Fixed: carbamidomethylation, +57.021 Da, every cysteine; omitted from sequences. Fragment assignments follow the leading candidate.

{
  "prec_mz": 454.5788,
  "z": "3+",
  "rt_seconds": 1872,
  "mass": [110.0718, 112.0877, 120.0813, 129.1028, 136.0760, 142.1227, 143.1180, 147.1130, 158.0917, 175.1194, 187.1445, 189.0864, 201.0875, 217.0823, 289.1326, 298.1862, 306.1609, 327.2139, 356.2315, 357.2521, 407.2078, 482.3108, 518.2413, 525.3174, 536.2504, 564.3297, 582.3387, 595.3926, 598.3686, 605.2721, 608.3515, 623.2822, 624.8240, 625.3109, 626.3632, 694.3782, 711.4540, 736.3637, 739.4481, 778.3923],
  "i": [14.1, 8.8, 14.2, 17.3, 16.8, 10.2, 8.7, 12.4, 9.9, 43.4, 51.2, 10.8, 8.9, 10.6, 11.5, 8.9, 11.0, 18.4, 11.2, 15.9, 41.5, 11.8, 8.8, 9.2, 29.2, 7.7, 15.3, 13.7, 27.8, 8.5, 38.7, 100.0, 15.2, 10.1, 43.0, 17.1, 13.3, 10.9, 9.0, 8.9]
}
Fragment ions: 112.0877 -> immonium R-NH3, 143.1180 -> a2, 158.0917 -> y1-NH3, 175.1194 -> y1, 189.0864 -> internal-SE-CO, 217.0823 -> internal-SE, 289.1326 -> y2-NH3, 306.1609 -> y2, 327.2139 -> b3, 407.2078 -> y3, 518.2413 -> y4-H2O, 525.3174 -> b5, 536.2504 -> y4, 598.3686 -> a6, 605.2721 -> y5-H2O, 608.3515 -> b6-H2O, 623.2822 -> y5, 624.8240 -> y11^2, 626.3632 -> b6, 711.4540 -> a7, 736.3637 -> y6, 739.4481 -> b7
Proposed peptide: LGRPTTLSETMR
Confidence: 0.99
Modified residues: none
Formula: C56H100N18O19S
Theoretical neutral mass: 1360.7133 Da
Explained intensity: 65%
Bonds covered: 9 of 11
Protein match: UDP-glucuronosyltransferase 2B10 (UGT2B10, P36537)
Protein's organism: Homo sapiens
Neutral mass: 1360.715 Da

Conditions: The sample material stems from Homo sapiens. The sample: material: liver tissue; method: LC-MS/MS, Q Exactive HF. The method of fragmentation was HCD.